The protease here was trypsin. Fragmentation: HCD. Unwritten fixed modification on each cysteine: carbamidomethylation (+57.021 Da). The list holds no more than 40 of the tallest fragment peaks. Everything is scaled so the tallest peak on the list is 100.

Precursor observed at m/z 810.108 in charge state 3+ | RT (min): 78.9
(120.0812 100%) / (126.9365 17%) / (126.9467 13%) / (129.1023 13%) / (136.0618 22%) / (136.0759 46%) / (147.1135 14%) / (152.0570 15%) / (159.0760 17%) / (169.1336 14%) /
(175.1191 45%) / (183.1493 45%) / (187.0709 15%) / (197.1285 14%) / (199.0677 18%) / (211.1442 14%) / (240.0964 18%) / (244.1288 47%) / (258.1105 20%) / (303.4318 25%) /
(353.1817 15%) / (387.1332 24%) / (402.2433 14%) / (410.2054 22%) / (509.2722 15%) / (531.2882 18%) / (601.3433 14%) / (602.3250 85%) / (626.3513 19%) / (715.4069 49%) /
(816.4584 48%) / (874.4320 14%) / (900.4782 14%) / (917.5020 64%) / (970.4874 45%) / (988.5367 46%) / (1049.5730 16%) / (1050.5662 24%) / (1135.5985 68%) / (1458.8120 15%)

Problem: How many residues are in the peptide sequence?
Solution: The peptide is 22 residues long.

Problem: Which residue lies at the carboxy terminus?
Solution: R, arginine.

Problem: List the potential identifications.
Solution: EQIGVVSQEPILFATTIAENIR
Confidence: 99%
Other candidates: -

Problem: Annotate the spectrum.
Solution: 120.0812 (imm. F) | 175.1191 (y1+) | 183.1493 (int. PI-CO) | 211.1442 (int. PI) | 240.0964 (b2-H2O+) | 258.1105 (b2+) | 353.1817 (b3-H2O+) | 402.2433 (y3+) | 410.2054 (b4-H2O+) | 509.2722 (b5-H2O+) | 531.2882 (y4+) | 602.3250 (y5+) | 626.3513 (b6+) | 715.4069 (y6+) | 816.4584 (y7+) | 900.4782 (y8-NH3+) | 917.5020 (y8+) | 970.4874 (b9+) | 988.5367 (y9+) | 1135.5985 (y10+) | 1458.8120 (y13+)

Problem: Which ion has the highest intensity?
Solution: Peak m/z 120.0812 -> imm. F: the immonium ion of phenylalanine.

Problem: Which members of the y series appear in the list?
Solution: y1, y3, y4, y5, y6, y7, y8, y9, y10 and y13.

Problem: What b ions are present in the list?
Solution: b2, b6 and b9.